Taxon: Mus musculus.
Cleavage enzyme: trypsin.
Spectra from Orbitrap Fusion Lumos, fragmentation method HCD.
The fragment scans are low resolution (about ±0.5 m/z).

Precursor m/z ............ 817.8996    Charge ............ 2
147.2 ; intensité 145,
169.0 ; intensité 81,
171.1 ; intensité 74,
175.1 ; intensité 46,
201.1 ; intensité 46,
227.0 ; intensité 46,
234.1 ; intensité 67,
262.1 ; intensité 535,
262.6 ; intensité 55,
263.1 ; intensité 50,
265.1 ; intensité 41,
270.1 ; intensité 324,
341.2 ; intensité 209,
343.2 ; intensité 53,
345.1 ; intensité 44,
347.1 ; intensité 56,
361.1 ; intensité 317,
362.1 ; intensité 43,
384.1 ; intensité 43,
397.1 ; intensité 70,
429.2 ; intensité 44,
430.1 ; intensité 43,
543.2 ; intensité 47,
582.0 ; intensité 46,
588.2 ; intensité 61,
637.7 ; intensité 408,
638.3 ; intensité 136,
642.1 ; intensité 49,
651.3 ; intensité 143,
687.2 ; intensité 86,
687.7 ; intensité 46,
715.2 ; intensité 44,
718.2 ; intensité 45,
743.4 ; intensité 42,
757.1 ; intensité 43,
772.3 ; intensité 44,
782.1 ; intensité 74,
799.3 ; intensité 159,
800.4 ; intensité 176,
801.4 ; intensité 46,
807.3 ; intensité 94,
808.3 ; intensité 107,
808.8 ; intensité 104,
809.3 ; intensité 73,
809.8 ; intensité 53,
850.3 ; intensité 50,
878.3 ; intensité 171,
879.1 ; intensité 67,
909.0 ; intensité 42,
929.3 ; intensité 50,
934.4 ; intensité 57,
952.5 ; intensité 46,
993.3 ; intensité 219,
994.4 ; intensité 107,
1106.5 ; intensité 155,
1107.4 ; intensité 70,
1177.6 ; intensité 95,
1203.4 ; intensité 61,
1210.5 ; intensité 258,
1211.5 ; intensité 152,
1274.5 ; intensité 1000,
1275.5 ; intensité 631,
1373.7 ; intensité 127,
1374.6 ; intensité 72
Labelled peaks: 147.2 y1+, 341.2 y3+, 651.3 y5+, 807.3 y7+, 878.3 y8+, 993.3 y9+, 1106.5 y10+, 1177.6 y11+, 1274.5 y12+, 637.7 y12++, 1373.7 y13+, 687.2 y13++, 262.1 b2+, 361.1 b3+, 642.1 b6+, 343.2 b3-H2O+, 234.1 a2+, 800.4 a8+, 808.8 precursor-H2O++, 362.1 b3+ M+1, 879.1 y8+ M+1, 994.4 y9+ M+1, 1107.4 y10+ M+1, 1275.5 y12+ M+1, 1374.6 y13+ M+1
Rank 1: TC(+57.02)VPALDAGVYM(+15.99)PPK (high)
Molecular formula: C72H115N17O22S2
Share of listed intensity explained: 64%
Bonds covered: 10 of 14
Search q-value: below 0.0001
Species: Mus musculus
Order not shown by the fragments: T1-C2, G9-V10, Y11-M12